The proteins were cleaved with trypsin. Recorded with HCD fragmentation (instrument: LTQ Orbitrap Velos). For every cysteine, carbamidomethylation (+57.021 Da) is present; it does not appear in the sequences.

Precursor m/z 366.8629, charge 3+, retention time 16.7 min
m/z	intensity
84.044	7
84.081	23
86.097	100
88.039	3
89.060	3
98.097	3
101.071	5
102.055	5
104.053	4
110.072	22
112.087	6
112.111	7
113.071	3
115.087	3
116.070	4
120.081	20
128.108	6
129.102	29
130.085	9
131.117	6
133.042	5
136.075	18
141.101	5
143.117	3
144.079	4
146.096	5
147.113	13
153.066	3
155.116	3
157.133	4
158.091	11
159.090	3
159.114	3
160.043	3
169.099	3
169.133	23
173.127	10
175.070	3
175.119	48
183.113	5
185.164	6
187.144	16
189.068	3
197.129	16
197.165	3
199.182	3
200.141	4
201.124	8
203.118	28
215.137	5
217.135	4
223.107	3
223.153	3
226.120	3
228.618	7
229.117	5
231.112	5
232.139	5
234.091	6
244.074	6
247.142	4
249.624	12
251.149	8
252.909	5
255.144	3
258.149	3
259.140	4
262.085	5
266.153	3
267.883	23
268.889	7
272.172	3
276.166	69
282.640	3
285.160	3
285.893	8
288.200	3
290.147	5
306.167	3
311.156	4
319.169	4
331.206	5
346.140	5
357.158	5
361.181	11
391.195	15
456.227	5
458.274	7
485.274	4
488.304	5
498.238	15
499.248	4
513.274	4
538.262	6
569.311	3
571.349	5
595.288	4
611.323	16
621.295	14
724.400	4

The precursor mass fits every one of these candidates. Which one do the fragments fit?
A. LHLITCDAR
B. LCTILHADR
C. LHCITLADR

Answer: B
Counting the matched b and y ions gives 3 for A, 8 for B and 4 for C.

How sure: near certain, 98%
Ions assigned:
86.097 Imm-L/I
88.039 Imm-D
110.072 Imm-H
112.087 Imm-R-NH3
133.042 Imm-C(cam)
158.091 y1-NH3
175.119 y1
249.624 y4++
290.147 y2
306.167 y5++
357.158 b3-H2O
361.181 y3
498.238 y4
611.323 y5
724.400 y6